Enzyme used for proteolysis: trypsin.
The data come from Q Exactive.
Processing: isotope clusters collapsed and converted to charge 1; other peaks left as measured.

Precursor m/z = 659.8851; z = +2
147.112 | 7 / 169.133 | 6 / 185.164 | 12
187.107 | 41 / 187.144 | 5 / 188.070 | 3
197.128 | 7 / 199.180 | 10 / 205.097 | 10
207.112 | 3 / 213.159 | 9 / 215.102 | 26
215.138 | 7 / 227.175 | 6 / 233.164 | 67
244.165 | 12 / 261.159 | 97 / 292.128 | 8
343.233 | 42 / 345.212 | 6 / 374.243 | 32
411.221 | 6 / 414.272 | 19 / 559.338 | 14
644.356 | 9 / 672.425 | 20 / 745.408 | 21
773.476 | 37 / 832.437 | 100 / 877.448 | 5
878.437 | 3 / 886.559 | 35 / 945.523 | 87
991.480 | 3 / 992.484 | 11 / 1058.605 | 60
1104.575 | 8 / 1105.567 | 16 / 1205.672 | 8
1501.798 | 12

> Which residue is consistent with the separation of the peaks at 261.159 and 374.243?
Taking the difference yields 113.084, in agreement with leucine or isoleucine (L/I), residue mass 113.084.

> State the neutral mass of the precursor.
1317.756 Da [(m/z − 1.00728) × 2].

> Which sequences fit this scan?
LFILSTTEAPVK
Match confidence: near certain, 99%

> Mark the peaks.
832.437 is y8, 261.159 is b2, 945.523 is y9, 233.164 is a2, 1058.605 is y10, 343.233 is y3, 374.243 is b3, 745.408 is y7, 414.272 is y4, 199.180 is internal IL-CO, 644.356 is y6, 1205.672 is y11, 147.112 is y1, 197.128 is internal PV, 227.175 is internal IL, 169.133 is internal PV-CO

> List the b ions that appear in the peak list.
b2 and b3.

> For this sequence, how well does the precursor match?
By calculation the m/z is 659.8845, which means an error of +0.9 ppm.

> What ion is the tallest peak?
What appears at m/z 832.437 is y8, namely the last 8 residues (STTEAPVK), charge 1+.

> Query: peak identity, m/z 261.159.
Identity of m/z 261.159: b2 - the first 2 residues (LF), charge 1+.